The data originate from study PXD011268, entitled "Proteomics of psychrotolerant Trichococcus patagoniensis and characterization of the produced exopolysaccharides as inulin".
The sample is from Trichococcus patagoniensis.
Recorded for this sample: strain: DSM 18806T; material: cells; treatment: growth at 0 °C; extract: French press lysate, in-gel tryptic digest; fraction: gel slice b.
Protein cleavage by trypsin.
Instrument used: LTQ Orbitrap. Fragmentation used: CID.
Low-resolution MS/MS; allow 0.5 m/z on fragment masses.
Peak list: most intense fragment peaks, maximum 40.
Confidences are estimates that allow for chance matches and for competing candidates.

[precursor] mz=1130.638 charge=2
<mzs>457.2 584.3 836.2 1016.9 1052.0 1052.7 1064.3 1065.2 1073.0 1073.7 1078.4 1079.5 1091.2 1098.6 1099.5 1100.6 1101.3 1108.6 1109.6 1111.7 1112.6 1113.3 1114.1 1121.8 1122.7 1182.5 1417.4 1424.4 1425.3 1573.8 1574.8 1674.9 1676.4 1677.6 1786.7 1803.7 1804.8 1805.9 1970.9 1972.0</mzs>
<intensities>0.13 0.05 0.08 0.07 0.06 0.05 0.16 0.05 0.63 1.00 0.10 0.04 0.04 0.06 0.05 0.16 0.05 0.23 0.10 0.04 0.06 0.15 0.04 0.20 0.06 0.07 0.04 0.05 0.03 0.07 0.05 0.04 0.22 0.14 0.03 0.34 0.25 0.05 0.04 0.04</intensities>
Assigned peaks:
457.2,y4
1078.4,y9
1073.0,y20(2+)
1182.5,b12
1674.9,b16
1803.7,b17 +E
1573.8,y14-NH3
1064.3,y20-H2O(2+)
1786.7,b17-NH3
1121.8,p-H2O(2+)
1079.5,y9+i
1574.8,y14-NH3+i
1804.8,b17+i
Top hit: DLGALTVGVVTRPFTFEGPKR
Estimated probability: 0.90
Elemental formula: C103H166N28O29; Calculated monoisotopic mass: 2259.2376 Da; Bond coverage: 4 of 20; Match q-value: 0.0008; Source protein: Cell division protein FtsZ (ftsZ, A0A2T5IR51); Species: Trichococcus patagoniensis; Order not shown by the fragments: L2-R12, P13-F16, G18-R21